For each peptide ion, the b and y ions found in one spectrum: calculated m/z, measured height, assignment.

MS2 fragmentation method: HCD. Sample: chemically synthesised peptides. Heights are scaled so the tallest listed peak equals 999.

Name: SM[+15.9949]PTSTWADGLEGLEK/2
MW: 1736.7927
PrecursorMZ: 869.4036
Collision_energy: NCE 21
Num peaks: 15
147.1128 17 y1
235.0747 184 b2
276.1554 24 y2
433.1751 36 b4
446.2609 23 y4
520.2072 19 b5
575.3035 31 y5
745.4091 61 y7
752.3699 999 y14²⁺
825.8876 16 y15²⁺
931.4731 69 y9
1117.5524 87 y10
1218.6001 55 y11
1305.6321 82 y12
1503.7325 343 y14

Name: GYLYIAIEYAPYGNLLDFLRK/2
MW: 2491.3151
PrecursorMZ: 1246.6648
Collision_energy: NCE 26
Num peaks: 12
334.1761 356 b3
497.2395 141 b4
563.3664 147 y4
681.3607 438 b6
794.4447 108 b7
942.0067 113 y16²⁺
998.5488 154 y17²⁺
1080.0804 117 y18²⁺
1218.1541 360 y20²⁺
1335.7419 999 y11
1406.7791 411 y12
1569.8424 122 y13

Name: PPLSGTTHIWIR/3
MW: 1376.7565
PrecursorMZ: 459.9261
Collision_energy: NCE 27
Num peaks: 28
175.1190 85 y1
195.1128 32 b2
288.2030 52 y2
294.1868 47 y4²⁺
308.1969 20 b3
362.7163 133 y5²⁺
396.2060 424 b8²⁺
413.2401 34 y6²⁺
452.2504 13 b5
452.7480 106 b9²⁺
463.7640 15 y7²⁺
474.2823 517 y3
492.2747 63 y8²⁺
535.7907 367 y9²⁺
545.7877 39 b10²⁺
553.2980 28 b6
587.3664 373 y4
592.3328 286 y10²⁺
602.3297 36 b11²⁺
640.8591 999 y11²⁺
654.3457 114 b7
724.4253 46 y5
791.4046 114 b8
825.4730 28 y6
926.5207 16 y7
983.5421 23 y8
1070.5741 84 y9
1183.6582 16 y10

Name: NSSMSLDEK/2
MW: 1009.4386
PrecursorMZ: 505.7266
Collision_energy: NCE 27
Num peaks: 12
147.1128 142 y1
202.0822 504 b2
276.1554 252 y2
289.1143 48 b3
296.1529 14 y5²⁺
361.6731 48 y6²⁺
391.1823 144 y3
504.2664 118 y4
591.2985 536 y5
722.3389 537 y6
809.3710 999 y7
896.4030 217 y8